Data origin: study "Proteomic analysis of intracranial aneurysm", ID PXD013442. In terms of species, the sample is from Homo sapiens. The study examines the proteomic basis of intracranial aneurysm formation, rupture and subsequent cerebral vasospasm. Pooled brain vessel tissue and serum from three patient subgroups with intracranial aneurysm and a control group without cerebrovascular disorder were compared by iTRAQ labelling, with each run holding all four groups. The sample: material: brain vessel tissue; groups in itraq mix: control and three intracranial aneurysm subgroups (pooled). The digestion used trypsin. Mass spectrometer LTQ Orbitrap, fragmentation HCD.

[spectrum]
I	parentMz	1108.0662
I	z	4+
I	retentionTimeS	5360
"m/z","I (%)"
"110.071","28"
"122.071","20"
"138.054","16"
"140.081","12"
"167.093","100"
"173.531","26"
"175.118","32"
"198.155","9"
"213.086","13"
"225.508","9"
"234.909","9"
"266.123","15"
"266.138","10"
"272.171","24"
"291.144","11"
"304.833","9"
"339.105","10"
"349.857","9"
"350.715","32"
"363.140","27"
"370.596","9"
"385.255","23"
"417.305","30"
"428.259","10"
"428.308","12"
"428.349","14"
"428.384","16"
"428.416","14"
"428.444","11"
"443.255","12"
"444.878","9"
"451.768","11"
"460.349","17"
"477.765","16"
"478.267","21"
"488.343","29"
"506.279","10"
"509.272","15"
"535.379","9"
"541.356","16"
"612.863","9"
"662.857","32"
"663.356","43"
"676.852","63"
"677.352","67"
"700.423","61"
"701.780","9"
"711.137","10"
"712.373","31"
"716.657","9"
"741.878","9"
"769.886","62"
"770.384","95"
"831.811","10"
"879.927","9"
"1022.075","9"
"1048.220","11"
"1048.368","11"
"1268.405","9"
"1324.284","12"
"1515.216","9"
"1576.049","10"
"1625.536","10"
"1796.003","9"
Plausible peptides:
- [iTRAQ4plex]-K[iTRAQ4plex]APDAGGC[Carbamidomethyl]LH[Carbamidomethyl]ADPDLGVLC[Carbamidomethyl]PTGC[Carbamidomethyl]QLQEALLQQERPIR, probability 0.35
Observed mass: 4428.236 Da
Peak annotations: 175.12 = y(1); 385.26 = y(3); 541.36 = y(4); 417.31 = b(1); 488.34 = b(2); 700.42 = b(4); 350.72 = b(4)^2+; 443.26 = b(7)^2+; 676.85 = b(10)^2+; 712.37 = b(11)^2+; 769.89 = b(12)^2+; 460.35 = a(2); 110.07 = imm(H); 677.35 = b(10)^2+ 13C; 770.38 = b(12)^2+ 13C